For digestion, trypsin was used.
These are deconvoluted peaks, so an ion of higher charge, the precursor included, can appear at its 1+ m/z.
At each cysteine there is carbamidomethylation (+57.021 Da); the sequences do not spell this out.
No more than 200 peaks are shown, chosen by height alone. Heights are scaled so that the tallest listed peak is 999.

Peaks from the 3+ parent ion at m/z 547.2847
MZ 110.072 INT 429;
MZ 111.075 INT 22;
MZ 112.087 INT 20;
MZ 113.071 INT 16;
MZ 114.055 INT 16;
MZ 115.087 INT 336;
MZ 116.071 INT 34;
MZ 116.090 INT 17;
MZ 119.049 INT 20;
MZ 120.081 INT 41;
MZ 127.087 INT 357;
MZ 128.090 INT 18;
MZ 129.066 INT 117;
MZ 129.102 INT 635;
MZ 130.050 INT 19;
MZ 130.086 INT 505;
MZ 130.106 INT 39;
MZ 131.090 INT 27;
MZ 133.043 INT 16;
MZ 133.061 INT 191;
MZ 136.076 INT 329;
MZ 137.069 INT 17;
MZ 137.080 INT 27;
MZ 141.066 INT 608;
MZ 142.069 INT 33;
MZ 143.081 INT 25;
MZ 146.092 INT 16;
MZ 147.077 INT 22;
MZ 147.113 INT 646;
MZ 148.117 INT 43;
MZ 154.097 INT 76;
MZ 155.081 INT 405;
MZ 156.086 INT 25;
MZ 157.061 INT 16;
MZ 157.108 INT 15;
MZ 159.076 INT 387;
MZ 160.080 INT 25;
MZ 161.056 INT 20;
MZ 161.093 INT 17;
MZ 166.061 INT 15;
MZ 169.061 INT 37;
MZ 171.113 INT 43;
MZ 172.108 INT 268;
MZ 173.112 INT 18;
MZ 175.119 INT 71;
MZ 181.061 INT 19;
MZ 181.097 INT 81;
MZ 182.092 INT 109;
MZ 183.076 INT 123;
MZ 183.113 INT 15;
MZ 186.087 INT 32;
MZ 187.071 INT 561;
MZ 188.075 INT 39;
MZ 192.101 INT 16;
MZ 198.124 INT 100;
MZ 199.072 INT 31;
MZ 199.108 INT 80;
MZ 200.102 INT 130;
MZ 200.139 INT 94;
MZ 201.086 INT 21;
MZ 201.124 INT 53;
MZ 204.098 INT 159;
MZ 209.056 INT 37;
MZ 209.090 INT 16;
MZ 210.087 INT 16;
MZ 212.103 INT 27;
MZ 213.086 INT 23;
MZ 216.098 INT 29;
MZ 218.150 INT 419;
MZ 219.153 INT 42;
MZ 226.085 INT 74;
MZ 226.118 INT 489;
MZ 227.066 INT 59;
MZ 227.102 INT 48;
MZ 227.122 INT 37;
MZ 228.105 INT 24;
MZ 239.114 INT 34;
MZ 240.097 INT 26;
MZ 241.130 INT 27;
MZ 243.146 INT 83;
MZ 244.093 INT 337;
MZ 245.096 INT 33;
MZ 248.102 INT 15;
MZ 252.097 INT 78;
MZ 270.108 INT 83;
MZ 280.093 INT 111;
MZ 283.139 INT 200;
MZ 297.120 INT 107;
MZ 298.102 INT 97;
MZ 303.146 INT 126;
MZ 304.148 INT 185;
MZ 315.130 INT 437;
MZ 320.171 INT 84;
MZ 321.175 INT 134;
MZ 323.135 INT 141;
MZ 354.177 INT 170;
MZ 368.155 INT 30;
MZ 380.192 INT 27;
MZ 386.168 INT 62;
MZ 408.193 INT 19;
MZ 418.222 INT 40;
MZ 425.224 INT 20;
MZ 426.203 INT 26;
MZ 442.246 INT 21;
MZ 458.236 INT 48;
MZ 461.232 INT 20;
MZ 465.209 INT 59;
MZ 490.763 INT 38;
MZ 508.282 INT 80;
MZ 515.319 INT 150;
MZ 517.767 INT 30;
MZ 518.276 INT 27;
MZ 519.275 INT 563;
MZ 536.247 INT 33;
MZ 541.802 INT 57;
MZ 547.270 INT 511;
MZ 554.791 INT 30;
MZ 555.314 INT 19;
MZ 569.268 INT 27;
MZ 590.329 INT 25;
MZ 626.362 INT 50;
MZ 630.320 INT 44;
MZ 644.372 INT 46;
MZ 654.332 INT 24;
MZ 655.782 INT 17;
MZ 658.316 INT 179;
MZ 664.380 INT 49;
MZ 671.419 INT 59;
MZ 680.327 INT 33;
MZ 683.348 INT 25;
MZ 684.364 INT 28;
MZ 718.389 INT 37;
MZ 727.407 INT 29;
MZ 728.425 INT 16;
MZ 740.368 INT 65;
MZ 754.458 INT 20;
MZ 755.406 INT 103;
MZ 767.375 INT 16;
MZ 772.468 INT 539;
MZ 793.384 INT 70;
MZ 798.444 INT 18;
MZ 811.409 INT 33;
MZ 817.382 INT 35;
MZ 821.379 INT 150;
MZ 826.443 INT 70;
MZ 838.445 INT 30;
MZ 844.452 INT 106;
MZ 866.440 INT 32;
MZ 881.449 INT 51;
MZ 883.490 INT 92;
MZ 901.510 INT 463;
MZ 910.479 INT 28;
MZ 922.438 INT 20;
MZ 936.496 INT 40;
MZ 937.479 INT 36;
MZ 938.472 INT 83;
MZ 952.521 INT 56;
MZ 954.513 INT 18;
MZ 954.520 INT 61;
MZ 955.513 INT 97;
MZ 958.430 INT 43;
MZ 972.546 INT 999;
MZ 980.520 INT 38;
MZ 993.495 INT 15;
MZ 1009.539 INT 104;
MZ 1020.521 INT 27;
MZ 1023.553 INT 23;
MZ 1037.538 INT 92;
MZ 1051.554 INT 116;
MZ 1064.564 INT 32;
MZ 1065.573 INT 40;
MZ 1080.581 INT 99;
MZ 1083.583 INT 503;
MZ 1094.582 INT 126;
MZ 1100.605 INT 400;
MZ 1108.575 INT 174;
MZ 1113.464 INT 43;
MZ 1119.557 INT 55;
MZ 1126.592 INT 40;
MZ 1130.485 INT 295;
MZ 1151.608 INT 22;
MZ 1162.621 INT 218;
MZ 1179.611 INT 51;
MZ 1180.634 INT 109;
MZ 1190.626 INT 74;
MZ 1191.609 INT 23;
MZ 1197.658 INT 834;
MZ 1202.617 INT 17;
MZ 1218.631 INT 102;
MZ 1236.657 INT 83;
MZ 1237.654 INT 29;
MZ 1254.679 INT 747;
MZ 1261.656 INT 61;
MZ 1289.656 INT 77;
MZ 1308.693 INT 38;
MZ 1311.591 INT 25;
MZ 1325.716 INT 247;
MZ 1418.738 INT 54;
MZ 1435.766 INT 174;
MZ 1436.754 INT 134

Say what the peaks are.
| m/z | ion |
|---|---|
| 147.113 | y1 +K |
| 218.150 | y2 +A |
| 515.319 | y5 +PTV |
| 671.419 | y6 +R |
| 772.468 | y7 +T |
| 901.510 | y8 +E |
| 972.546 | y9 +A |
| 1100.605 | y10 +Q |
| 1197.658 | y11 +P |
| 1254.679 | y12 +G |
| 1325.716 | y13 +A |
| 187.071 | b2 +AD |
| 315.130 | b3 +Q |
| 386.168 | b4 +A |
| 129.102 | y1-H2O |
| 130.086 | y1-NH3 |
| 200.139 | y2-H2O |
| 201.124 | y2-NH3 |
| 754.458 | y7-H2O |
| 955.513 | y9-NH3 |
| 1083.583 | y10-NH3 |
| 541.802 | y10-H2O++ |
| 1180.634 | y11-NH3 |
| 590.329 | y11-H2O++ |
| 1308.693 | y13-NH3 |
| 1435.766 | y14-H2O |
| 718.389 | y14-H2O++ |
| 169.061 | b2-H2O |
| 297.120 | b3-H2O |
| 298.102 | b3-NH3 |
| 368.155 | b4-H2O |
| 159.076 | a2 |
| 127.087 | internal-GP-CO |
| 129.066 | internal-AG |
| 155.081 | internal-GP |
| 171.113 | internal-VA |
| 172.108 | internal-QA-CO |
| 181.097 | internal-PT-H2O |
| 183.076 | internal-AE-H2O |
| 198.124 | internal-PQ-CO |
| 199.108 | internal-PT |
| 200.102 | internal-QA |
| 201.086 | internal-AE |
| 216.098 | internal-DQ-CO |
| 226.118 | internal-PQ |
| 244.093 | internal-DQ |
| 283.139 | internal-GPQ |
| 354.177 | internal-QAGP |
| 458.236 | internal-AETR |
| 683.348 | internal-PQAETR |
| 112.087 | imm R-NH3 |
| 128.090 | internal-GP-CO isotope |
| 130.106 | y1-H2O isotope |
| 131.090 | y1-NH3 isotope |
| 148.117 | y1 isotope |
| 156.086 | internal-GP isotope |
| 160.080 | a2 isotope |
| 173.112 | internal-QA-CO isotope |
| 188.075 | b2 isotope |
| 219.153 | y2 isotope |
| 227.122 | internal-PQ isotope |
| 245.096 | internal-DQ isotope |

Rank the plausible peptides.
* ADQAGPQAETRPTVAK, high, 99%

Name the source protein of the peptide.
NADH dehydrogenase [ubiquinone] iron-sulfur protein 3, mitochondrial (LOC126910849, A0A2H1WEN3, Spodoptera frugiperda), residues 35 to 50.

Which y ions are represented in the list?
y1, y2, y5, y6, y7, y8, y9, y10, y11, y12 and y13.

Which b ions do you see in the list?
b2, b3 and b4.